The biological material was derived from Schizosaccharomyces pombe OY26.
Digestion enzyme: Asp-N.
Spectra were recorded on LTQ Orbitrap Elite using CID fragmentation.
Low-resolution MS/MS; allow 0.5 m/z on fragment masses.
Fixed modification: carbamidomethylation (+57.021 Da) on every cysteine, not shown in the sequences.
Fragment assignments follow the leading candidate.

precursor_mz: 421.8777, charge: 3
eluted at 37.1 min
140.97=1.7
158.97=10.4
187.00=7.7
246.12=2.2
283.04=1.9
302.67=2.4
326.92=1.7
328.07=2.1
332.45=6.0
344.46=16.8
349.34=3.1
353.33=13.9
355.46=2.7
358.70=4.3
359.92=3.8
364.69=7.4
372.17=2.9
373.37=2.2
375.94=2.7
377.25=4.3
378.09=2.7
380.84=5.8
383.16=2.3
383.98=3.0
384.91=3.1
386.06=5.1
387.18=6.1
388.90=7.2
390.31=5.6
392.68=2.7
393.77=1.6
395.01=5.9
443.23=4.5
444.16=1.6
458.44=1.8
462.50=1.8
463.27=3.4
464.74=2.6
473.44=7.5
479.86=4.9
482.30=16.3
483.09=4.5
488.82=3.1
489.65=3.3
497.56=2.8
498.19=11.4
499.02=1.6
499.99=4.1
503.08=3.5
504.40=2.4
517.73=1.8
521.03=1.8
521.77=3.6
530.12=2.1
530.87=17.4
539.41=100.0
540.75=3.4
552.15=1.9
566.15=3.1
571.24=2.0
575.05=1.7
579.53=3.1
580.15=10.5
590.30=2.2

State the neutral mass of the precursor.
Result 1262.611 Da; calc: (m/z − 1.00728) × 3.

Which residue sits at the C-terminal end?
T = threonine.

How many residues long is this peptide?
11 residues.

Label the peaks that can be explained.
353.33 -> y6^2; 482.30 -> y8^2; 539.41 -> y9^2; 187.00 -> b2; 344.46 -> y6-H2O^2; 158.97 -> a2

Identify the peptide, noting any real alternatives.
DANEETIRSKT
Confidence: 99%